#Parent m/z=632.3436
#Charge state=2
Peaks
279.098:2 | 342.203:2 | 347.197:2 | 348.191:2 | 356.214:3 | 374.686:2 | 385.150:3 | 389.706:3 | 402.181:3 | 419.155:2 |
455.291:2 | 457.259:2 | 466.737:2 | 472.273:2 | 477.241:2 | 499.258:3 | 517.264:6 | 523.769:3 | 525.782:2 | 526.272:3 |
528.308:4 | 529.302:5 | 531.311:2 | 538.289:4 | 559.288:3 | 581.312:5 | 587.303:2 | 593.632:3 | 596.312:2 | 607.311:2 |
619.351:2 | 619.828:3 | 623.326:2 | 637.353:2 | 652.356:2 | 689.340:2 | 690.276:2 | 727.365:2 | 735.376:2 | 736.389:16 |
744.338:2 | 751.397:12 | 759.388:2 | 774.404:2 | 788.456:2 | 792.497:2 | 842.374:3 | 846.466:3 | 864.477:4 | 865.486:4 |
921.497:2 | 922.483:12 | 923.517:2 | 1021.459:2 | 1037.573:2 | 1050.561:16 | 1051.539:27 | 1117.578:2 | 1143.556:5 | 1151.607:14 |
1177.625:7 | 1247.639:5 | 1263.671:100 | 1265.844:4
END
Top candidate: LVEK[Carboxymethyl]FLEEAK, 75% / something else, 25%
Fragment matches: b3 (342.203), y3 (347.197), y8-H2O^2+ (517.264), b8^2+ (523.769), y8^2+ (526.272), b4 (528.308), b9^2+ (559.288), y6 (736.389), b6 (788.456), y7 (922.483), y8 (1051.539), b9 (1117.578)

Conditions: Taxon: Mus musculus. Digestion was done with trypsin. Recorded on timsTOF Pro. Fragments with a clear isotope pattern were recalculated as singly charged ions.